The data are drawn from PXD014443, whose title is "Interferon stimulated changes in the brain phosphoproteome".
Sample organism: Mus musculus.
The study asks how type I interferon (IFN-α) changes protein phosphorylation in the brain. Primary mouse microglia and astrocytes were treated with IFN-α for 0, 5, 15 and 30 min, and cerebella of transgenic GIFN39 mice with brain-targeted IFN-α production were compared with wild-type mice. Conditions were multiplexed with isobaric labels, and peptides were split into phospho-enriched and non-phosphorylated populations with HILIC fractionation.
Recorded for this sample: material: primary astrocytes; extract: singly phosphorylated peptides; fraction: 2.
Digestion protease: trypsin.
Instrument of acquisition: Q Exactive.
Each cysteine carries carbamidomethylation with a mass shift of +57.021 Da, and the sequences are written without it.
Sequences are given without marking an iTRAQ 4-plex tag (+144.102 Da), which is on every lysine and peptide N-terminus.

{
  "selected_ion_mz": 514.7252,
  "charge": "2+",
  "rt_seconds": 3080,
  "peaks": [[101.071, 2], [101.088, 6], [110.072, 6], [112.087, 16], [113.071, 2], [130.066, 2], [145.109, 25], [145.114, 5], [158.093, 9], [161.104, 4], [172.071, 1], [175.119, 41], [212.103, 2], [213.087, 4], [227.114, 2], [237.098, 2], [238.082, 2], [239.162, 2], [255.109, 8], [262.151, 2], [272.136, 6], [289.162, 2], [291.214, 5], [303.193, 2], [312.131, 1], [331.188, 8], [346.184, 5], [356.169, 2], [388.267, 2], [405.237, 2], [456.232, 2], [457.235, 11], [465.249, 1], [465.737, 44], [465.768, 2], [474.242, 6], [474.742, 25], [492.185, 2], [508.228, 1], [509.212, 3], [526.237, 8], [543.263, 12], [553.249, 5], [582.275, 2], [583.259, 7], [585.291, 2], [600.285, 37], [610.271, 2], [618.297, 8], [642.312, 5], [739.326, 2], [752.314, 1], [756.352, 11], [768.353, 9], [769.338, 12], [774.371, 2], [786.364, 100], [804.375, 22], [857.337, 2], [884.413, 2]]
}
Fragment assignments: y1 +R = 175.12, y2 +N = 289.16, y3 +G = 346.18, y4 +Q = 474.24, b1 +W = 331.19, y1-NH3 = 158.09, y2-NH3 = 272.14, y4-H2O = 456.23, y5-H3PO4 = 543.26, y6-H3PO4 = 600.29, b3-H3PO4 = 457.24, b4-H3PO4 = 585.29, b5-H3PO4 = 642.31, b6-H3PO4 = 756.35, a1 = 303.19, prec-H3PO4^2 = 465.74, imm(Q) = 101.07, imm(R-NH3) = 112.09, whole tag = 145.11
Potential peptides: {"WGS[Phospho]QGNR": "99%"}
Error: +0.0 ppm | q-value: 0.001 | Observed mass: 1027.436 Da | Residues the ladder does not order: G2-S3